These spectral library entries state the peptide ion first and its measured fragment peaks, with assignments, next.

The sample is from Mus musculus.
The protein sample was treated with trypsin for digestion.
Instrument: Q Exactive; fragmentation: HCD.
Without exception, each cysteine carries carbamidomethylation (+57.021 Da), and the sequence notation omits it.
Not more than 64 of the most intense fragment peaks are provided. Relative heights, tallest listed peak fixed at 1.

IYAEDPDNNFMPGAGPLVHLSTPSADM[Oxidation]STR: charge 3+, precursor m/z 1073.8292
235.1066 (int. 0.13) [YA internal]
249.1588 (int. 0.63) [a2+]
277.1536 (int. 0.61) [b2+]
316.1125 (int. 0.18) [AED internal]
327.1284 (int. 0.10) [PDN internal]
348.1907 (int. 0.26) [b3+]
364.1481 (int. 0.08) [YAE internal]
424.1448 (int. 0.06)
441.1716 (int. 0.11) [PDNN internal]
446.2351 (int. 0.13) [y4-CH4SO+]
477.2304 (int. 0.07) [b4+]
479.1754 (int. 0.19) [YAED internal]
493.2755 (int. 0.10) [PGAGPL internal]
510.2332 (int. 0.20) [y4+]
564.3504 (int. 0.10)
571.2110 (int. 0.10)
588.2386 (int. 0.16) [PDNNF internal]
592.2595 (int. 0.14) [b5+]
592.3455 (int. 0.17)
643.2806 (int. 0.07)
659.8035 (int. 0.09) [y12++]
685.2281 (int. 0.08)
702.2508 (int. 0.11)
719.2778 (int. 0.12) [PDNNFM internal]
729.4030 (int. 0.13)
816.3852 (int. 0.19) [y8-CH4SO+]
817.4095 (int. 0.06)
834.2935 (int. 0.06)
842.4841 (int. 0.13)
842.9157 (int. 0.09) [y16++]
880.3789 (int. 0.36) [y8+]
906.9456 (int. 0.08) [y18++]
917.4285 (int. 0.08) [y9-CH4SO+]
923.4728 (int. 0.49) [y19-CH4SO++]
955.4715 (int. 1.00) [y19++]
981.4286 (int. 0.13) [y9+]
988.9910 (int. 0.09) [y20-CH4SO++]
1004.4606 (int. 0.25) [y10-CH4SO+]
1020.9938 (int. 0.20) [y20++]
1030.5674 (int. 0.05)
1068.4591 (int. 0.42) [y10+]
1094.5349 (int. 0.07) [y21++]
1095.0288 (int. 0.12) [y21++ 13C]
1117.5498 (int. 0.16) [y11-CH4SO+]
1151.5479 (int. 0.06) [y22++]
1179.4828 (int. 0.06) [b10+]
1181.5421 (int. 0.27) [y11+]
1208.5750 (int. 0.06) [y23++]
1254.6035 (int. 0.27) [y12-CH4SO+]
1282.6185 (int. 0.17)
1306.1107 (int. 0.07)
1310.5652 (int. 0.07)
1314.6146 (int. 0.25) [y25++]
1318.6025 (int. 0.39) [y12+]
1353.6805 (int. 0.06) [y13-CH4SO+]
1372.6304 (int. 0.06)
1400.7167 (int. 0.06)
1417.6683 (int. 0.07) [y13+]
1620.8242 (int. 0.07) [y16-CH4SO+]
1627.8101 (int. 0.05) [y15+]
1684.8298 (int. 0.08) [y16+]
1748.8640 (int. 0.05)
1845.9398 (int. 0.18) [y19-CH4SO+]
1909.9395 (int. 0.22) [y19+]
Match confidence: 99%

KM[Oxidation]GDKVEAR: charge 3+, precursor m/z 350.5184
84.0448 (int. 0.07) [immonium E-H2O]
84.0814 (int. 1.00) [immonium K-NH3]
85.0652 (int. 0.05)
86.0970 (int. 0.10)
101.0602 (int. 0.08)
101.0714 (int. 0.02)
102.0554 (int. 0.03) [immonium E]
110.0717 (int. 0.03)
112.0870 (int. 0.05) [immonium R-NH3]
114.0663 (int. 0.01)
116.0706 (int. 0.02)
129.0937 (int. 0.03)
129.1024 (int. 0.49)
130.0856 (int. 0.02)
143.1179 (int. 0.02)
147.1133 (int. 0.02)
153.1022 (int. 0.08)
158.0924 (int. 0.07) [y1-NH3+]
175.1190 (int. 0.19) [y1+]
181.0970 (int. 0.05)
195.1132 (int. 0.03)
212.1388 (int. 0.02) [b2-CH4SO+]
226.1190 (int. 0.03)
228.6323 (int. 0.02) [y4-H2O++]
229.1295 (int. 0.02) [y2-NH3+]
232.1416 (int. 0.02)
245.0958 (int. 0.09)
246.1561 (int. 0.32) [y2+]
283.1407 (int. 0.03)
301.1518 (int. 0.02) [GDK internal]
301.6847 (int. 0.02) [y5++]
323.5103 (int. 0.02)
324.1799 (int. 0.02)
340.1590 (int. 0.02)
345.1786 (int. 0.02)
357.1865 (int. 0.11) [y3-H2O+]
375.1984 (int. 0.50) [y3+]
375.2420 (int. 0.02)
384.1861 (int. 0.03) [b4-CH4SO+]
387.7078 (int. 0.07) [y7++]
416.2180 (int. 0.03)
429.2265 (int. 0.12) [y8-CH4SO++]
448.1869 (int. 0.02) [b4+]
456.2560 (int. 0.28) [y4-H2O+]
461.2264 (int. 0.03) [y8++]
474.2674 (int. 0.21) [y4+]
483.2494 (int. 0.02)
484.2502 (int. 0.03)
489.2471 (int. 0.02)
512.2804 (int. 0.03) [b5-CH4SO+]
602.3531 (int. 0.02)
Match confidence: 99%